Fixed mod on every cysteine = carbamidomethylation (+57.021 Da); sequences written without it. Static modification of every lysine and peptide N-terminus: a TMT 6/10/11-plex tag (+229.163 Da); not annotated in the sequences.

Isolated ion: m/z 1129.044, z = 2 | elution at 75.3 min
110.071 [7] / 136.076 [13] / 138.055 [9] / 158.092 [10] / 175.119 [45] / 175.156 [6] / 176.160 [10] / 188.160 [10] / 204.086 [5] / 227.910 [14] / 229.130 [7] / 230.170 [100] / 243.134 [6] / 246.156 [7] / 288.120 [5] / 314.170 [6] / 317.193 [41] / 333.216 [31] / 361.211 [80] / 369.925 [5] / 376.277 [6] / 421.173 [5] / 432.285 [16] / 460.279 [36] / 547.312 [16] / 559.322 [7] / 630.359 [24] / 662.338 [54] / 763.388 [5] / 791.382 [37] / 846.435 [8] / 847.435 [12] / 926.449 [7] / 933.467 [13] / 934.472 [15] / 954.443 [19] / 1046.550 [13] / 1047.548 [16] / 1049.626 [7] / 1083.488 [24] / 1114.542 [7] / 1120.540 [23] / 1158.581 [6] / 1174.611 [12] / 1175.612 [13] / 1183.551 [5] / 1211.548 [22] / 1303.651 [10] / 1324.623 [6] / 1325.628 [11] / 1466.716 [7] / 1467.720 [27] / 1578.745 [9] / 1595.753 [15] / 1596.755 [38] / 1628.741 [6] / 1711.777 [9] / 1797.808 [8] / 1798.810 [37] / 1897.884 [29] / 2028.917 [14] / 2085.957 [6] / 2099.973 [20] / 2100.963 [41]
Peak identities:
- 175.119: y1
- 246.156: y2
- 317.193: y3
- 559.322: y5
- 630.359: y6
- 846.435: y8
- 933.467: y9
- 1046.550: y10
- 1174.611: y11
- 1303.651: y12
- 1466.716: y13
- 1595.753: y14
- 1797.808: y16
- 361.211: b1
- 460.279: b2
- 547.312: b3
- 662.338: b4
- 791.382: b5
- 954.443: b6
- 1083.488: b7
- 1211.548: b8
- 1324.623: b9
- 158.092: y1-NH3
- 229.130: y2-NH3
- 1578.745: y14-NH3
- 333.216: a1
- 432.285: a2
- 763.388: a5
- 926.449: a6
- 1183.551: a8
- 1120.540: precursor-NH3^2+
- 243.134: int. LE
- 288.120: int. SEA
- 314.170: int. EAL
- 421.173: int. YEQ
- 136.076: Y immonium
- 230.170: intact tag
- 934.472: y9 iso1
- 1047.548: y10 iso1
- 1175.612: y11 iso1
Call: MVSDEYEQLSSEALEAAR
Reliability: 0.99
Other contenders: none close
Elemental formula: C92[13C]4H154N23[15N]O36S
Bond coverage: 15 of 17
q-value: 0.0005
Cleavage: one end was not made by the enzyme
Order not fixed by the main ion series: S11-E12, L14-E15

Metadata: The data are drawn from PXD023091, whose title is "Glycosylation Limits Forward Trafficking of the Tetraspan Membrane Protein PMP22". Sampled organism(s): Homo sapiens. Conditions of this sample: strain: HEK293; material: cell lysate; treatment: anti-myc co-immunoprecipitation (PMP22 bait); extract: anti-myc immunoprecipitate; method: TMT 6-plex, MudPIT LC-MS/MS. Cleavage enzyme: trypsin. Fragmented by HCD.